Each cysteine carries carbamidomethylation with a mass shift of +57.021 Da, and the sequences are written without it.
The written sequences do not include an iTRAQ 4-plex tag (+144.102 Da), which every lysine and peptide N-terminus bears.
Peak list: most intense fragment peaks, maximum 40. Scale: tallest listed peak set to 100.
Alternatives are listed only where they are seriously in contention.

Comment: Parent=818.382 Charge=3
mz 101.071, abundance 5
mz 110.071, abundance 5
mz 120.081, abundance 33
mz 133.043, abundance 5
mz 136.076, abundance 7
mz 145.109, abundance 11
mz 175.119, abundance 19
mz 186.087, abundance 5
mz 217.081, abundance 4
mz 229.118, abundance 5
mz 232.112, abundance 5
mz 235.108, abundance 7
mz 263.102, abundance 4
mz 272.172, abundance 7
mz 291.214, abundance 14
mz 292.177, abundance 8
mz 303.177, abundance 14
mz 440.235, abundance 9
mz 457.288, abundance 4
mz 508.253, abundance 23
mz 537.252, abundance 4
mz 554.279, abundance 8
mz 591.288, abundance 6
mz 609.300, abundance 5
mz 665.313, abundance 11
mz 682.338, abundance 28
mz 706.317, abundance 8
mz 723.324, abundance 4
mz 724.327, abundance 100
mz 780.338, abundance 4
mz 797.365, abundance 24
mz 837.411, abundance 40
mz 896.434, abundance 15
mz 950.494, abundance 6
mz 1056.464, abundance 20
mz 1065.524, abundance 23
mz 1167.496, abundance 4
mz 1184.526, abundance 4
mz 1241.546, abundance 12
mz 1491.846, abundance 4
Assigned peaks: 175.119 y1 +R, 303.177 y2 +Q, 440.235 y3 +H, 554.279 y4 +N, 682.338 y5 +Q, 797.365 y6 +D, 896.434 y7 +V, 1056.464 y8 +C, 1184.526 y9 +Q, 1241.546 y10 +G, 292.177 b1 +F, 508.253 b3 +TD, 609.300 b4 +T, 724.327 b5 +D, 837.411 b6 +L, 950.494 b7 +L, 1065.524 b8 +D, 537.252 y4-NH3, 665.313 y5-NH3, 780.338 y6-NH3, 1167.496 y9-NH3, 591.288 b4-H2O, 706.317 b5-H2O, 186.087 internal GQ, 217.081 internal TD, 229.118 internal DL, 235.108 internal DF-CO, 263.102 internal DF, 101.071 imm. Q, 110.071 imm. H, 120.081 imm. F, 133.043 imm. C(cam), 145.109 tag ion
Match: FTDTDLLDFGQCVDQNHQR [firm, 99%]
PTMs: only the fixed ones; Formula: C101[13C]3H157N30[15N]O36S; Cleavages seen: 17 of 18; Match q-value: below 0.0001; Protein match: N-acetylneuraminate lyase (Npl, Q9DCJ9); Protein's organism: Mus musculus; Precursor neutral mass: 2452.124 Da

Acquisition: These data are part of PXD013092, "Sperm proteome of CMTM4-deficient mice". Derived from Mus musculus. Experimental condition: material: sperm; itraq mix: Cmtm4 knockout and wild type. Peptides were generated by digestion with trypsin. MS used: Q Exactive.